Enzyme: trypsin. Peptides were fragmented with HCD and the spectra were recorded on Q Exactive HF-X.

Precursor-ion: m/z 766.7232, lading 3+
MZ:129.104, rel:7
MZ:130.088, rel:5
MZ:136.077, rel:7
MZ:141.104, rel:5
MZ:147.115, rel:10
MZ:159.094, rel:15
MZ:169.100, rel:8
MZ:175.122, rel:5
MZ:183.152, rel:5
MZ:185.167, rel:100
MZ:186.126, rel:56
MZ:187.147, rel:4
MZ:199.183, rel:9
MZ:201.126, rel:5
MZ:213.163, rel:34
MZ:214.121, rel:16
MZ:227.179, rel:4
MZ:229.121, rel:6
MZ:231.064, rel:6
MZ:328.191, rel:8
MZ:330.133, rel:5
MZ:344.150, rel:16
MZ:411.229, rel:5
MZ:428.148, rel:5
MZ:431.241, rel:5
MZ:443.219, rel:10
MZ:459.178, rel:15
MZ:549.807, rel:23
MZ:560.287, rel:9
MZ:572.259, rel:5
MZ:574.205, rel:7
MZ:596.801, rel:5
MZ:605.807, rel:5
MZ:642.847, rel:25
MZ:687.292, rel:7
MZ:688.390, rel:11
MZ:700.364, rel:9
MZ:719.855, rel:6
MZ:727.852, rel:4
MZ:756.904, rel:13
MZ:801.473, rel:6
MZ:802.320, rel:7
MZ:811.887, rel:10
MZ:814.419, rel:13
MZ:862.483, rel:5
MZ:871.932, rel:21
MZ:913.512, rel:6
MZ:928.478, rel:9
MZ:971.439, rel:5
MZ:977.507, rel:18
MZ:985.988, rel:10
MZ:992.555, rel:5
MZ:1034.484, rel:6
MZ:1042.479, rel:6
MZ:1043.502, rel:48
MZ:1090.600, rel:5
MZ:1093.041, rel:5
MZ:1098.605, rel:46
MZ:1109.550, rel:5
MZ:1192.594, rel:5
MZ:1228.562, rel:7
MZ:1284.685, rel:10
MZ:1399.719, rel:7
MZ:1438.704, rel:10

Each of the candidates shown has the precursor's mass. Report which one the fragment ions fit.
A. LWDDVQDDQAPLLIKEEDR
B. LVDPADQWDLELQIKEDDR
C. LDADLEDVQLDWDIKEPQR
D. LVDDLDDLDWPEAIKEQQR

Choice D, LVDDLDDLDWPEAIKEQQR.

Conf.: 99%
Peak assignments:
m/z 159.094: immonium W
m/z 175.122: y1
m/z 185.167: a2
m/z 201.126: int DL-CO
m/z 213.163: b2
m/z 229.121: int DL
m/z 231.064: int DD
m/z 328.191: b3
m/z 330.133: int VDD
m/z 344.150: int DDL
m/z 411.229: int PEAI
m/z 431.241: y3
m/z 443.219: b4
m/z 459.178: int DDLD
m/z 549.807: y9 2+
m/z 560.287: y4
m/z 642.847: y10 2+
m/z 688.390: y5
m/z 700.364: y11 2+
m/z 756.904: y12 2+
m/z 801.473: y6
m/z 814.419: y13 2+
m/z 871.932: y14 2+
m/z 928.478: y15 2+
m/z 985.988: y16 2+
m/z 1043.502: y17 2+
m/z 1093.041: y18 2+
m/z 1098.605: y9
m/z 1284.685: y10
m/z 1399.719: y11